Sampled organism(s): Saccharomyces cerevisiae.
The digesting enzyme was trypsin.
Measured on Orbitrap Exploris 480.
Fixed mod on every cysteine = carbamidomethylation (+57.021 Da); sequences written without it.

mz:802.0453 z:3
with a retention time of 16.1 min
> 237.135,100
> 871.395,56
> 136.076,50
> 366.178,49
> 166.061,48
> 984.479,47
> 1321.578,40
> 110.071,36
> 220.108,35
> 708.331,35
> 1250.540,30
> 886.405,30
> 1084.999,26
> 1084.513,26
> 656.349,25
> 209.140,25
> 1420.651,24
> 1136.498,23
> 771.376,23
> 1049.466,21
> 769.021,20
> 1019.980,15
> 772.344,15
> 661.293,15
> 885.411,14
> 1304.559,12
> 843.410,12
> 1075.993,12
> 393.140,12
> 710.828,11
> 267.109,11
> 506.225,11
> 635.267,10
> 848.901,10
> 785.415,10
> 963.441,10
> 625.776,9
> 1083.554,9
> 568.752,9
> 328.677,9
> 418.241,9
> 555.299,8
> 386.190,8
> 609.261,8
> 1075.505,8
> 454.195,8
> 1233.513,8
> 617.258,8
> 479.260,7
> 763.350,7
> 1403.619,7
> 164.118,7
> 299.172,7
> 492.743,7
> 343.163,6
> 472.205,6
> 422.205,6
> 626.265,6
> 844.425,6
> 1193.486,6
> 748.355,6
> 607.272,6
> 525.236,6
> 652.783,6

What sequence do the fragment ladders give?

Charge 3+ and m/z 802.0453 put the neutral mass of the precursor at 2403.114 Da.

y series, C-terminal end first, starting from the mass of water plus a proton (19.018):
y 418.241: +399.223 = residues left unassigned
y 555.299: +137.058 = H
y 656.349: +101.050 = T
y 771.376: +115.027 = D
y 886.405: +115.029 = D
y 1049.466: +163.061 = Y
y 1136.498: +87.032 = S
y 1250.540: +114.042 = N
y 1321.578: +71.038 = A
y 1420.651: +99.073 = V
Between the last y ion and the whole peptide (MH+): 983.47 = residues left unassigned

Series: b; read from: N-terminus; start: a proton (1.007):
b2 237.135: +236.128 = possibly H + V (order not shown)
b3 366.178: +129.043 = E
b4 479.260: +113.082 = L/I
b6 708.331: +229.071 = possibly D + N (order not shown)
b7 871.395: +163.064 = Y
b8 984.479: +113.084 = L/I
b9 1083.554: +99.075 = V

So far the sequence reads <236.128>EL<229.071>YLVANSYDDTH<399.223>, with masses in place of the unread parts. I and L are not distinguished.

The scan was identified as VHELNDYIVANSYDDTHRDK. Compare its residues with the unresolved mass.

The gap of 236.128 is VH, calculated 236.127.
The gap of 229.071 is ND, calculated 229.070.
The gap of 399.223 is RDK, calculated 399.223.
Calculated mass 2403.109 Da; observed 2403.114 Da.

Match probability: 99%
Fragment annotation:
110.071,Imm-H
136.076,Imm-Y
209.140,a2
237.135,b2
267.109,int. HE
328.677,y5++
343.163,int. LND
366.178,b3
386.190,y6++
393.140,int. NDY
418.241,y3
472.205,int. ELND
479.260,b4
492.743,b8++
506.225,int. LNDY
525.236,y8++
555.299,y4
568.752,y9++
617.258,y10-NH3++
625.776,y10++
652.783,y11-NH3++
656.349,y5
661.293,y11++
708.331,b6
710.828,y12++
769.021,y19+++
771.376,y6
848.901,y14++
871.395,b7
886.405,y7
963.441,y16++
984.479,b8
1019.980,y17++
1049.466,y8
1075.993,y18-NH3++
1083.554,b9
1136.498,y9
1233.513,y10-NH3
1250.540,y10
1304.559,y11-NH3
1321.578,y11
1403.619,y12-NH3
1420.651,y12